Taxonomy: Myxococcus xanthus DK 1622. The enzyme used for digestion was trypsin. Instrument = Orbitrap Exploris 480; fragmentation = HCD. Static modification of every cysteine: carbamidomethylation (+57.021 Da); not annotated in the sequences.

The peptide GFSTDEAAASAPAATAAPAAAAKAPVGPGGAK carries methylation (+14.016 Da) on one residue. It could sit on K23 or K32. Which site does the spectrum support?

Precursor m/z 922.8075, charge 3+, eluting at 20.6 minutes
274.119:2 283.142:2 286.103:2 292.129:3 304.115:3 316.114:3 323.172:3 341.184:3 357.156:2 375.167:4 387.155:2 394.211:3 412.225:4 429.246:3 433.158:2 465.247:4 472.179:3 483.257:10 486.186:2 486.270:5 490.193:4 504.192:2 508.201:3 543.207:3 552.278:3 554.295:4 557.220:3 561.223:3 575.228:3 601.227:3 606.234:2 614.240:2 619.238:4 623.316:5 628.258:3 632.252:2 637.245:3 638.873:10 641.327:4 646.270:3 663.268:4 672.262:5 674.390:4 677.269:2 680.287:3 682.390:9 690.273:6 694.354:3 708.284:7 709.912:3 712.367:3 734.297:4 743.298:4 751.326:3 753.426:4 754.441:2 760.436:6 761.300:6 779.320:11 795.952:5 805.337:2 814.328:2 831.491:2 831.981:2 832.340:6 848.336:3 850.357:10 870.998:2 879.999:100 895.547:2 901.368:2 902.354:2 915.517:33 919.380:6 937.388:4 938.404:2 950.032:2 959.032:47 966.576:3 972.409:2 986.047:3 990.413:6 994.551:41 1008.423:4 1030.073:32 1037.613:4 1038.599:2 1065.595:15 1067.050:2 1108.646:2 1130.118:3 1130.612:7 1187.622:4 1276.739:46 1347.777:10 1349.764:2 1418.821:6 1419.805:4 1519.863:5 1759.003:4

The modification is placed on K23, which gives GFSTDEAAASAPAATAAPAAAAK[Methyl]APVGPGGAK. What is seen for y6 at 486.270, y8 at 682.390 and y9 at 753.426 fits K23 and does not fit K32.

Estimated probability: 90%
Fragment ions: b3-H2O = 274.119, int(PGGA) = 283.142, int(STD-H2O) = 286.103, b3 = 292.129, int(STD) = 304.115, int(DEA) = 316.114, int(PAAT) = 341.184, b4-H2O = 375.167, y5-NH3 = 412.225, y5 = 429.246, int(STDE) = 433.158, int(PVGPGG) = 465.247, int(PAATAA) = 483.257, y6 = 486.270, b5-H2O = 490.193, b5 = 508.201, b6-H2O = 619.238, b6 = 637.245, y15++ = 638.873, y16++ = 674.390, a7 = 680.287, y8 = 682.390, b7-H2O = 690.273, b7 = 708.284, y17++ = 709.912, a8 = 751.326, y9 = 753.426, y18++ = 760.436, b8 = 779.320, y19++ = 795.952, b9-H2O = 832.340, b9 = 850.357, y21-H2O++ = 870.998, y21++ = 879.999, y10 = 895.547, y22++ = 915.517, b10-H2O = 919.380, b10 = 937.388, y23-H2O++ = 950.032, y23++ = 959.032, y11 = 966.576, y24-NH3++ = 986.047, b11-H2O = 990.413, y24++ = 994.551, b11 = 1008.423, y25++ = 1030.073, y12 = 1037.613, y26++ = 1065.595, y13 = 1108.646, y27++ = 1130.118, y27++ isotope = 1130.612, y28++ = 1187.622, y15 = 1276.739, y16 = 1347.777, y17 = 1418.821, y18 = 1519.863, y21 = 1759.003